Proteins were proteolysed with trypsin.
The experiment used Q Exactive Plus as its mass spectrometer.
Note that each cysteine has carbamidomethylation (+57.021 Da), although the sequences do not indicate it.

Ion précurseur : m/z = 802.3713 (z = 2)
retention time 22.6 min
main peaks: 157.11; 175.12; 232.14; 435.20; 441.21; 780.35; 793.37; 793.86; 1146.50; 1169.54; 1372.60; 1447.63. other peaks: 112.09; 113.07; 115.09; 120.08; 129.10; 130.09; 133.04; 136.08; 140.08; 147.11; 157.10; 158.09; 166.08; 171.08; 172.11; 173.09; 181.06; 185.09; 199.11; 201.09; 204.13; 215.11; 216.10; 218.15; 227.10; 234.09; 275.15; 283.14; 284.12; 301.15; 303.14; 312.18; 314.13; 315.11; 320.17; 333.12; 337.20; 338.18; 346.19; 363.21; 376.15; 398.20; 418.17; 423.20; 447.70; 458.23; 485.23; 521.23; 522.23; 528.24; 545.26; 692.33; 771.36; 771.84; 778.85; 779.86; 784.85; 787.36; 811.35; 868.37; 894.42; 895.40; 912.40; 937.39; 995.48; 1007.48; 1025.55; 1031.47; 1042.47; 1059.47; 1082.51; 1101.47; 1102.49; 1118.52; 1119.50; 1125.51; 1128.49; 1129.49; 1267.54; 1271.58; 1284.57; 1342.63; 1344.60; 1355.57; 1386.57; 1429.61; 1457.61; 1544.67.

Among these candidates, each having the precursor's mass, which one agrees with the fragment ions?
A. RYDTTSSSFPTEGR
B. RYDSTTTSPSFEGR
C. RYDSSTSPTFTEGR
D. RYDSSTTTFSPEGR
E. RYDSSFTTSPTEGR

D

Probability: 99%
Interpreted peaks:
prec-NH3^2+	793.86
y(2)	232.14
b(3)	435.20
y(11)	1169.54
prec-H2O^2+	793.37
y(1)	175.12
y(4)-NH3	441.21
b(12)	1372.60
b(10)	1146.50
y(13)	1447.63
y(1)-H2O	157.11
y(4)	458.23
internal PE	227.10
b(3)-NH3	418.17
b(9)	1059.47
y(12)	1284.57
imm R-NH3	112.09
imm F	120.08
y(8)	894.42
y(1)-NH3	158.09
b(10)-NH3	1129.49
y(6)	692.33
y(5)	545.26
a(12)	1344.60
y(2)-NH3	215.11
b(13)	1429.61
y(10)	1082.51
b(2)	320.17
internal PE-CO	199.11
b(8)	912.40
imm Y	136.08
b(10)-H2O	1128.49
y(5)-NH3	528.24
internal PEG	284.12
b(4)	522.23
b(7)	811.35
y(9)	995.48
b(12)-NH3	1355.57
internal SP-CO	157.10
b(8)-H2O^2+	447.70
b(2)-NH3	303.14
internal SPE	314.13
y(12)-NH3	1267.54
b(9)-H2O^2+	521.23
internal SP	185.09